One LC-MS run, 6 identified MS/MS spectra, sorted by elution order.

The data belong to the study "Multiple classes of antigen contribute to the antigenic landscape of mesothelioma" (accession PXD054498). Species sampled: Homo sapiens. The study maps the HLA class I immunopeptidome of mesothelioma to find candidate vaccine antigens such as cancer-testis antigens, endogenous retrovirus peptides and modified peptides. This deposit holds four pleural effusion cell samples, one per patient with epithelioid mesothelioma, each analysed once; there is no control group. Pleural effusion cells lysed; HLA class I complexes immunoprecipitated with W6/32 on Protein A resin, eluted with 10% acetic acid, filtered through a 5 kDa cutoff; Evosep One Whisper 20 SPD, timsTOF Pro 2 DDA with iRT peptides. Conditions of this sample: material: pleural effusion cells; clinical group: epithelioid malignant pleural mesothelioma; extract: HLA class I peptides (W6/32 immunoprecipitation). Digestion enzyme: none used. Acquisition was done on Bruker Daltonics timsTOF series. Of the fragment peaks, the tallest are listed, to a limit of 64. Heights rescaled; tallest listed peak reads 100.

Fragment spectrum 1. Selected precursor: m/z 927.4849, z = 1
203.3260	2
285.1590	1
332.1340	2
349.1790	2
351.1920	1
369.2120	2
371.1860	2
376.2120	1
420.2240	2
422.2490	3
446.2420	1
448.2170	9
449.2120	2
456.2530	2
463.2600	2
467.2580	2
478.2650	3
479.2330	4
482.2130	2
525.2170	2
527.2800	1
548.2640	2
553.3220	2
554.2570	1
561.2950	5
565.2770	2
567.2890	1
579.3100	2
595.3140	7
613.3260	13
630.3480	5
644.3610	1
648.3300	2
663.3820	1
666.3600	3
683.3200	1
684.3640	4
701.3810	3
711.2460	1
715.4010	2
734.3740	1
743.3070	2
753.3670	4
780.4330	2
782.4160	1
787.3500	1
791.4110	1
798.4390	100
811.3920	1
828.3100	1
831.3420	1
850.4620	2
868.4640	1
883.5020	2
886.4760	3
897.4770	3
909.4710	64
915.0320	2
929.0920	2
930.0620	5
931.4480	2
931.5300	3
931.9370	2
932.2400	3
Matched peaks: 349.18 y(3) +SSR; 630.35 y(6) +PAL; 701.38 y(7) +A; 798.44 y(8) +P; 579.31 b(6); 753.37 b(8) +SS; 613.33 y(6)-NH3; 684.36 y(7)-NH3; 780.43 y(8)-H2O; 448.22 b(5)-H2O; 561.30 b(6)-H2O; 648.33 b(7)-H2O; 909.47 precursor-H2O; 369.21 internal PALS
Best hit: EPAPALSSR
Certainty: 0.99
Formula: C39H66N12O14 | Monoisotopic mass: 926.4821 Da | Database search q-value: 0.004 | Taxon: Homo sapiens | Neutral mass: 926.478 Da | Residues the ladder does not order: P4-L6

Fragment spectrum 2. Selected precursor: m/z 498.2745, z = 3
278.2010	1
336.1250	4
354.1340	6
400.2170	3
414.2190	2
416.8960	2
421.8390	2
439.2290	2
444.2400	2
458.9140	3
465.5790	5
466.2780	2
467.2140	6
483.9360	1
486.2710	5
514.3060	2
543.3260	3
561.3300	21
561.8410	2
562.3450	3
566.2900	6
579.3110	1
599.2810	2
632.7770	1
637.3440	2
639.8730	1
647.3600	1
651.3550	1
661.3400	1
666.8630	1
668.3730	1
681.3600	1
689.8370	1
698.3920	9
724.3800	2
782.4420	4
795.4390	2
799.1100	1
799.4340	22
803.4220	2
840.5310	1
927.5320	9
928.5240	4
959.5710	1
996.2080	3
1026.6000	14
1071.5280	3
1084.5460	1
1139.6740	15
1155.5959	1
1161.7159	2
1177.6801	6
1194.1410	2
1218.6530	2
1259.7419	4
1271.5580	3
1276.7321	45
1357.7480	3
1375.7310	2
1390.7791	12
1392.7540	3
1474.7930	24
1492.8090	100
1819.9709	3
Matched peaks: 561.33 y(5); 698.39 y(6) +H; 799.43 y(7) +T; 400.22 y(7)(2+); 927.53 y(8) +K; 1026.60 y(9) +V; 1139.67 y(10) +L; 1276.73 y(11) +H; 354.13 b(3) +TDH; 467.21 b(4) +L; 566.29 b(5) +V; 795.44 b(7) +KT; 1375.73 b(12); 543.33 y(5)-H2O; 681.36 y(6)-NH3; 561.84 y(10)-NH3(2+); 1259.74 y(11)-NH3; 336.13 b(3)-H2O; 1357.75 b(12)-H2O; 439.23 a(4); 1492.81 precursor; 466.28 internal VKTH; 928.52 y(8) M+1
Best hit: TDHLVKTHTRVSV
Certainty: 0.99
Formula: C64H109N21O20 | Monoisotopic mass: 1491.8158 Da | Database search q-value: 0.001 | Taxon: Homo sapiens | Neutral mass: 1491.802 Da | Residues the ladder does not order: T1-D2, T9-S12

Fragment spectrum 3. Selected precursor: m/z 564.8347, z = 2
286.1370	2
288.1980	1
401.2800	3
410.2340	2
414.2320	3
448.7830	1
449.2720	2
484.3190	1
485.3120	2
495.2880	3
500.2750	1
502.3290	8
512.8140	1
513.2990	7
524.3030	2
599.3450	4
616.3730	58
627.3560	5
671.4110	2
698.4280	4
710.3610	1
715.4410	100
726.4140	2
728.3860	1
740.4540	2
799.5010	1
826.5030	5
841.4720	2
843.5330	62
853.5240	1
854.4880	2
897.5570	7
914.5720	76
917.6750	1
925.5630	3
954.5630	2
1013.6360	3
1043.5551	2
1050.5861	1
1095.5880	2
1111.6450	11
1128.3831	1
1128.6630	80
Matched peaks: 288.20 y(2) +IR; 401.28 y(3) +L; 502.33 y(4) +T; 616.37 y(5) +N; 715.44 y(6) +V; 843.53 y(7) +K; 914.57 y(8) +A; 1013.64 y(9) +V; 286.14 b(3) +DVA; 414.23 b(4) +K; 513.30 b(5) +V; 728.39 b(7) +NT; 841.47 b(8) +L; 954.56 b(9) +I; 484.32 y(4)-H2O; 599.35 y(5)-NH3; 826.50 y(7)-NH3; 448.78 y(8)-H2O(2+); 449.27 y(8)-NH3(2+); 495.29 b(5)-H2O; 485.31 a(5); 1128.66 precursor
Best hit: DVAKVNTLIR
Certainty: 0.99
Formula: C49H89N15O15 | Monoisotopic mass: 1127.6663 Da | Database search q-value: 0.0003 | Taxon: Homo sapiens | Neutral mass: 1127.655 Da | Residues the ladder does not order: none

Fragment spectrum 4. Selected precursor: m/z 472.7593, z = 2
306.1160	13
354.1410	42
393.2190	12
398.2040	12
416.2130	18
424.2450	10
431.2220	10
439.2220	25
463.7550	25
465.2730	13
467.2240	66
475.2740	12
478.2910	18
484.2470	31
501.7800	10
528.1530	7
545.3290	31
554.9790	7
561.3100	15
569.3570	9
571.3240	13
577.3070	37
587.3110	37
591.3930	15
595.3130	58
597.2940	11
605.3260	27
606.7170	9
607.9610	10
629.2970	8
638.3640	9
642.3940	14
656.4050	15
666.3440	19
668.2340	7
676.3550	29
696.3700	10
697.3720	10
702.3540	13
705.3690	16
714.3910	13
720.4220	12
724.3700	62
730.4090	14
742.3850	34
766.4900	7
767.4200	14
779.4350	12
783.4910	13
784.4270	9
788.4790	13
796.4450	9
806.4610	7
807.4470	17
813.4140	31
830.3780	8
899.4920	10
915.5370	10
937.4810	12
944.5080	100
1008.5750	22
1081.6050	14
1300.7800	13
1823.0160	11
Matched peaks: 478.29 y(4); 591.39 y(5) +I; 720.42 y(6) +E; 807.45 y(7) +S; 354.14 b(3) +HSE; 467.22 b(4) +I; 595.31 b(5) +K; 742.39 b(6) +F; 813.41 b(7) +A; 577.31 b(5)-H2O; 724.37 b(6)-H2O; 398.20 b(7)-H2O(2+); 439.22 a(4); 714.39 a(6); 463.76 precursor-H2O(2+); 944.51 precursor
Best hit: HSEIKFAL
Certainty: 0.99
Formula: C44H69N11O12 | Monoisotopic mass: 943.5127 Da | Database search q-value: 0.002 | Taxon: Homo sapiens | Neutral mass: 943.504 Da | Residues the ladder does not order: none

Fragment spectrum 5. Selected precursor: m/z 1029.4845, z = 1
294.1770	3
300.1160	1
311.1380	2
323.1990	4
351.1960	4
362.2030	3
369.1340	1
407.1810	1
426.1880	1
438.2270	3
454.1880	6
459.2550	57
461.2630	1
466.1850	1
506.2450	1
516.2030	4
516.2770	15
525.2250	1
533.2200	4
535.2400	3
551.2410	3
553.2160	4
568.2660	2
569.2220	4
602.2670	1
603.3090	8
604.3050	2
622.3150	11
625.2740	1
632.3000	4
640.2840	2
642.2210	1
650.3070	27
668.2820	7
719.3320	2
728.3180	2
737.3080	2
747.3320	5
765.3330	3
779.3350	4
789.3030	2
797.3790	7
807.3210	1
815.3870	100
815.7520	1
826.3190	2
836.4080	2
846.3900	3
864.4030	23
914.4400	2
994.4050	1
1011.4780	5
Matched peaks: 362.20 y(3) +PVF; 459.26 y(4) +P; 516.28 y(5) +G; 603.31 y(6) +S; 815.39 y(8) +PD; 914.44 y(9) +V; 668.28 b(7); 765.33 b(8) +P; 864.40 b(9) +V; 797.38 y(8)-H2O; 553.22 b(6)-H2O; 747.33 b(8)-H2O; 846.39 b(9)-H2O; 640.28 a(7); 836.41 a(9); 1011.48 precursor-H2O; 294.18 internal PPV; 300.12 internal PDS; 351.20 internal GPPV; 454.19 internal PDSGP; 551.24 internal PDSGPP; 604.31 y(6) M+1
Best hit: DVPDSGPPVF
Certainty: 0.99
Formula: C47H68N10O16 | Monoisotopic mass: 1028.4815 Da | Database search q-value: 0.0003 | Taxon: Homo sapiens | Neutral mass: 1028.477 Da | Residues the ladder does not order: P3-D4

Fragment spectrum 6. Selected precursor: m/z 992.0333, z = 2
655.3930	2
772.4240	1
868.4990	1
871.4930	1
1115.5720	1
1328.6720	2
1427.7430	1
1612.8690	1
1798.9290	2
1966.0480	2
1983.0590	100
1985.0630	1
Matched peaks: 772.42 y(8); 871.49 y(9) +V; 1115.57 y(11) +DE; 1328.67 y(13) +NV; 1427.74 y(14) +V; 1612.87 y(16) +GK; 1798.93 y(17) +W; 655.39 b(6); 868.50 b(8) +NV; 1983.06 precursor
Best hit: ALWGKVNVDEVGGEALGRL
Certainty: 0.90
Formula: C88H143N25O27 | Monoisotopic mass: 1982.0585 Da | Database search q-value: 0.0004 | Taxon: Homo sapiens | Neutral mass: 1982.052 Da | Residues the ladder does not order: A1-L2, G4-K5, N7-V8, D9-E10, G12-L19